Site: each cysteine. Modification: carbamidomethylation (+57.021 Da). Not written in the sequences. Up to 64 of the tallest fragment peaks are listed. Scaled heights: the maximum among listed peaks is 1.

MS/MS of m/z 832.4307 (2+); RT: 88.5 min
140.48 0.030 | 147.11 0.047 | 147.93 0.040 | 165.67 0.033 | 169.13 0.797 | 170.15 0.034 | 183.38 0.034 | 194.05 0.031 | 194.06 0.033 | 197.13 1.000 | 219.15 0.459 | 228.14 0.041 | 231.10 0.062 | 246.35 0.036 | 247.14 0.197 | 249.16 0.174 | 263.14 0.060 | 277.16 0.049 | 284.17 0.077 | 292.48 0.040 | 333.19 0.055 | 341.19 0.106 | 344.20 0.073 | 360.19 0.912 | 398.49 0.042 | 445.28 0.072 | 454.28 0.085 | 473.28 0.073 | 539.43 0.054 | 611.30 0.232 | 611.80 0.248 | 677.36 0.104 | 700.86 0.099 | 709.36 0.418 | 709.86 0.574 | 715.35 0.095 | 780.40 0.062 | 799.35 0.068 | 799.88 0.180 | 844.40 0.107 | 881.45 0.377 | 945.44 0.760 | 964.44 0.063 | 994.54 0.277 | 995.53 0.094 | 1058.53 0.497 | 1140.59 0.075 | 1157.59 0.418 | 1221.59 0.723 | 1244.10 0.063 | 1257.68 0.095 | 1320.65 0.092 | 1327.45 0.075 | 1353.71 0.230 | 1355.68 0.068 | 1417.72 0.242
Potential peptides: {"FVPVYITENM(ox)IGHK": "99%"}
Precursor mass error: +1.7 ppm
Share of listed intensity explained: 65%
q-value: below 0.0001
Species: Bdellovibrio bacteriovorus
Measured neutral mass: 1662.847 Da
Matched peaks:
140.48 0.030 ? | 147.11 0.047 y1 | 147.93 0.040 ? | 165.67 0.033 ? | 169.13 0.797 ? | 170.15 0.034 ? | 183.38 0.034 ? | 194.05 0.031 ? | 194.06 0.033 ? | 197.13 1.000 ? | 219.15 0.459 a2 | 228.14 0.041 ? | 231.10 0.062 ? | 246.35 0.036 ? | 247.14 0.197 b2 | 249.16 0.174 ? | 263.14 0.060 ? | 277.16 0.049 ? | 284.17 0.077 y2 | 292.48 0.040 ? | 333.19 0.055 ? | 341.19 0.106 y3 | 344.20 0.073 b3 | 360.19 0.912 internal PVY | 398.49 0.042 ? | 445.28 0.072 ? | 454.28 0.085 y4 | 473.28 0.073 internal PVYI | 539.43 0.054 ? | 611.30 0.232 y10 2+ | 611.80 0.248 y10 2+ M+1 | 677.36 0.104 y12-CH4SO 2+ | 700.86 0.099 ? | 709.36 0.418 y12 2+ | 709.86 0.574 y12 2+ M+1 | 715.35 0.095 y6 | 780.40 0.062 y7-CH4SO | 799.35 0.068 ? | 799.88 0.180 ? | 844.40 0.107 y7 | 881.45 0.377 y8-CH4SO | 945.44 0.760 y8 | 964.44 0.063 ? | 994.54 0.277 ? | 995.53 0.094 ? | 1058.53 0.497 y9 | 1140.59 0.075 ? | 1157.59 0.418 y10-CH4SO | 1221.59 0.723 y10 | 1244.10 0.063 ? | 1257.68 0.095 ? | 1320.65 0.092 y11 | 1327.45 0.075 ? | 1353.71 0.230 y12-CH4SO | 1355.68 0.068 ? | 1417.72 0.242 y12

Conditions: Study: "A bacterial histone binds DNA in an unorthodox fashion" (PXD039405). The sample: organism: Bdellovibrio bacteriovorus; material: cells; extract: whole cell extract; method: Q Exactive, HCD, 120 min gradient. Proteins were cut into peptides with trypsin. Note that fragmentation was by HCD.